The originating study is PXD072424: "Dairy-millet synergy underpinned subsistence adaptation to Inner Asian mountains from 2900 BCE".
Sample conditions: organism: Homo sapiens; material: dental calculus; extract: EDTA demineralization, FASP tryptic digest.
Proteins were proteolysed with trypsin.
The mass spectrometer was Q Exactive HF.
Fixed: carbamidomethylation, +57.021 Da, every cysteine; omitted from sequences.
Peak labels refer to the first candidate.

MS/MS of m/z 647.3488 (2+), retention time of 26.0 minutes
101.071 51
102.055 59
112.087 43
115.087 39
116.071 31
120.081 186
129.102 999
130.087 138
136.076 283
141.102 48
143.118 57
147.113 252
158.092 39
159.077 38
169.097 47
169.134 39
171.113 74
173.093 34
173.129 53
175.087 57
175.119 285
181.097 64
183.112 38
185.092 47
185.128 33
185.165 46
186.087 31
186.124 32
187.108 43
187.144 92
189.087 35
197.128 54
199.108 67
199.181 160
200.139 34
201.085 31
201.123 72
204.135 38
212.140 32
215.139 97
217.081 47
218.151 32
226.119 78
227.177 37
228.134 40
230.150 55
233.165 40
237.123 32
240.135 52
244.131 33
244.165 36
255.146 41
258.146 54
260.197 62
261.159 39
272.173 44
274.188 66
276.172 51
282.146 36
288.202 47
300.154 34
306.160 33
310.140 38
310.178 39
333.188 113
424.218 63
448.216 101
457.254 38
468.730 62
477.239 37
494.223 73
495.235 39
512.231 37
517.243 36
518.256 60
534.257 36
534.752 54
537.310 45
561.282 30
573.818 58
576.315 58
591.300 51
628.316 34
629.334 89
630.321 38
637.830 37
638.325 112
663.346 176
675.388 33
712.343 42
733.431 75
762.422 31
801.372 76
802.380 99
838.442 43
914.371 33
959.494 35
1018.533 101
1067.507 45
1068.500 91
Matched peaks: 175.12 y1+; 136.08 imm(Y); 199.18 a2+; 333.19 y3+; 1018.53 b9+; 448.22 y4+; 468.73 y8-NH3++; 576.32 y5+; 1067.51 y9+; 112.09 imm(R-NH3); 838.44 y7+; 158.09 y1-NH3+; 227.18 b2+; 477.24 y8++; 534.26 y9++; 675.39 y6+
Peptide matches:
1. LINDYVKN[Deamidated]GTR [99%]
Modified residues: deamidation on N8; Formula: C56H92N16O19; Cleavages seen: 9 of 10; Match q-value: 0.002; Measured neutral mass: 1292.683 Da; Residues the ladder does not order: none